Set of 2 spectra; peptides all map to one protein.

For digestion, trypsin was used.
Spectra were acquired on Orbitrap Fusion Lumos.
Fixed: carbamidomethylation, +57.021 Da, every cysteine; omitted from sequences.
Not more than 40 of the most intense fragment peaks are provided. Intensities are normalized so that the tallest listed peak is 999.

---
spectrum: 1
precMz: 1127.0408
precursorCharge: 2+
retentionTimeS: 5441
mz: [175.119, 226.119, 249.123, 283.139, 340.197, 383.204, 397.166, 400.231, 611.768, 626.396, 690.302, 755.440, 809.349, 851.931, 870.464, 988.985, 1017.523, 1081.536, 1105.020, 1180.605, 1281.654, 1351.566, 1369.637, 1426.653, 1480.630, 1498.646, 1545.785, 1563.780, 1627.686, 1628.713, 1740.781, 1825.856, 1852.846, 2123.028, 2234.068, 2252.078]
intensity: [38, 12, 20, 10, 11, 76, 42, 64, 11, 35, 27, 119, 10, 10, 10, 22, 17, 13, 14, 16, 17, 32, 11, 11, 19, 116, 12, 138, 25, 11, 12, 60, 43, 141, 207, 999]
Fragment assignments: y14 = 1563.780, y7 = 755.440, b12 = 1498.646, y4-NH3 = 383.204, y4 = 400.231, y1 = 175.119, y6 = 626.396, b5 = 690.302, b13 = 1627.686, y17(2+) = 988.985, a2 = 249.123, b12-H2O = 1480.630, y11 = 1281.654, y9 = 1017.523, y10 = 1180.605, b14 = 1740.781, int(PGA) = 226.119, y14-H2O = 1545.785, y15-NH3(2+) = 851.931, y8 = 870.464, int(PGQ) = 283.139
Best match: EFPCRPGQTYFDELLPGAR
Probability correct: 99%

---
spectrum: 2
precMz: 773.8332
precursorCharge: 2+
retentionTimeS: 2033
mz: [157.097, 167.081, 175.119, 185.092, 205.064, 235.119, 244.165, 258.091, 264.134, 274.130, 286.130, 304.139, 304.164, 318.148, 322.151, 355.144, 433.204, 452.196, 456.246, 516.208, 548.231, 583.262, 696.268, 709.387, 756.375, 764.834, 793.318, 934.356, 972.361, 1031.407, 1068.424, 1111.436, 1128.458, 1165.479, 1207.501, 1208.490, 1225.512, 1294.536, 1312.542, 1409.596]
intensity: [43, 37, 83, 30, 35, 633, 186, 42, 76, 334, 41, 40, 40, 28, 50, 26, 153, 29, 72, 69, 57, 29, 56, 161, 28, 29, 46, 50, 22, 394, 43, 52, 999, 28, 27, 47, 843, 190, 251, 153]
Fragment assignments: y9 = 1128.458, y10 = 1225.512, b2 = 235.119, y8 = 1031.407, y11 = 1312.542, y11-H2O = 1294.536, y12 = 1409.596, y3 = 433.204, y1 = 175.119, y8(2+) = 516.208, y4 = 548.231, int(PPCPED) = 696.268, y9-NH3 = 1111.436, y7 = 934.356, b3 = 322.151, y10-NH3 = 1208.490, int(PS-CO) = 157.097, int(PC) = 258.091, b3-H2O = 304.139, y2 = 304.164, int(PS-H2O) = 167.081, int(PS) = 185.092, int(PPPC) = 452.196, parent-H2O(2+) = 764.834, y10-H2O = 1207.501, int(PPC) = 355.144
Best match: HPSPPPCPEDEER
Probability correct: 99%

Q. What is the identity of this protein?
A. Uncharacterized protein (g.33582, A0A1B6FRK8, Cuerna arida).

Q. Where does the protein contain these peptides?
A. HPSPPPCPEDEER (51-63), EFPCRPGQTYFDELLPGAR (84-102).

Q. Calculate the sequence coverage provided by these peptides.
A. The peptides include 32 of the 232 residues of the protein (14%).